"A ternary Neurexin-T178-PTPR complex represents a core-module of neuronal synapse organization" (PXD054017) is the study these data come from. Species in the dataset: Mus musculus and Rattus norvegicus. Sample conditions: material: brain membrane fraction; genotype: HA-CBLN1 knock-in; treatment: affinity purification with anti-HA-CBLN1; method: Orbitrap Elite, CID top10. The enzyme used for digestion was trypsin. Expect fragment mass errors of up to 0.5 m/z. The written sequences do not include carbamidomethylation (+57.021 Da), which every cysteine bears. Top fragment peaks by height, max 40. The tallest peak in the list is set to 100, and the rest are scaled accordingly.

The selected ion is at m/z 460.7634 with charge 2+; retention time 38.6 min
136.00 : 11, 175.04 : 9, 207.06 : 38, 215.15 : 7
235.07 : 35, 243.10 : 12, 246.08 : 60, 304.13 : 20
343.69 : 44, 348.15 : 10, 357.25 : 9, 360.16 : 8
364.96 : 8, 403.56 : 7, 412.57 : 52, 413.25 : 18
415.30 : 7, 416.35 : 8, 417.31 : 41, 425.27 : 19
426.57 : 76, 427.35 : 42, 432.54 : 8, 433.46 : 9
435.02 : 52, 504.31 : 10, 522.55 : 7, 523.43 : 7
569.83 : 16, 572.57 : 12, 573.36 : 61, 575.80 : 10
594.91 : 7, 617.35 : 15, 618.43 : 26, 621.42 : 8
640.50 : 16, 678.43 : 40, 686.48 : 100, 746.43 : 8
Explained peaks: 686.48 is y5, 573.36 is y4, 343.69 is y5++, 417.31 is y3, 207.06 is a2, 235.07 is b2, 304.13 is y2, 425.27 is y6++, 617.35 is b5, 136.00 is Imm-Y, 504.31 is b4, 348.15 is b3, 175.04 is y1, 746.43 is b6, 416.35 is y6-H2O++
Assignment: AYLK[+27.9949]LER
Confidence: very likely
Other possibilities: none found
Chemical formula: C42H69N11O12
Theoretical neutral mass: 919.5127 Da
Precursor mass error: -0.5 ppm
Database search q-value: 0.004
Measured neutral mass: 919.512 Da
Order not fixed by the main ion series: none